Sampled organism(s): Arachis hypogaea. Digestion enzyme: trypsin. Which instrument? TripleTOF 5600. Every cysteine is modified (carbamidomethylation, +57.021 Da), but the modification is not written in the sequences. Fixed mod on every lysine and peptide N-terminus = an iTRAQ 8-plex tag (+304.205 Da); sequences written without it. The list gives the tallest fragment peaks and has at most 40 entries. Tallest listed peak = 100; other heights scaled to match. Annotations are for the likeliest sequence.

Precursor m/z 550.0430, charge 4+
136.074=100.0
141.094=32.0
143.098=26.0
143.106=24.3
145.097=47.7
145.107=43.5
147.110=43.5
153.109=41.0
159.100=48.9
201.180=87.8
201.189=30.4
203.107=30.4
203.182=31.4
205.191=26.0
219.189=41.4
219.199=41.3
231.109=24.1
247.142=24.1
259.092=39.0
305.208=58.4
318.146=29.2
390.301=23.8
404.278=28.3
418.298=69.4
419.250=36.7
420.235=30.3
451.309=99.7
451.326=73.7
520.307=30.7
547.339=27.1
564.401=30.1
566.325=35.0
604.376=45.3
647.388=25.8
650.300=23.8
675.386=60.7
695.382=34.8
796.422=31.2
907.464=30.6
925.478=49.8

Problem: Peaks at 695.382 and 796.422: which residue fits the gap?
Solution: The spacing of 101.040 matches threonine (T), whose residue mass is 101.048.

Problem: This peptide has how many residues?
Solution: 14 residues.

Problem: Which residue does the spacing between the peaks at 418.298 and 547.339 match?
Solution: The separation is 129.041, consistent with glutamate (E) at residue mass 129.043.

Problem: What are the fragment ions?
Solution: 451.326 y1+, 695.382 y3+, 796.422 y4+, 418.298 b1+, 547.339 b2+, 675.386 b4+, 925.478 b6+, 907.464 b6-H2O+, 390.301 a1+, 318.146 internal-SMV, 136.074 immonium Y, 305.208 whole tag

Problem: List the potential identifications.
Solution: LEGAYSMVFVTEDK
Posterior probability: 99%

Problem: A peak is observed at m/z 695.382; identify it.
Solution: The peak at m/z 695.382 is the ion y3+, which here means the last 3 residues (EDK), charge 1+.

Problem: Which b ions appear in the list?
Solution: b1, b2, b4 and b6.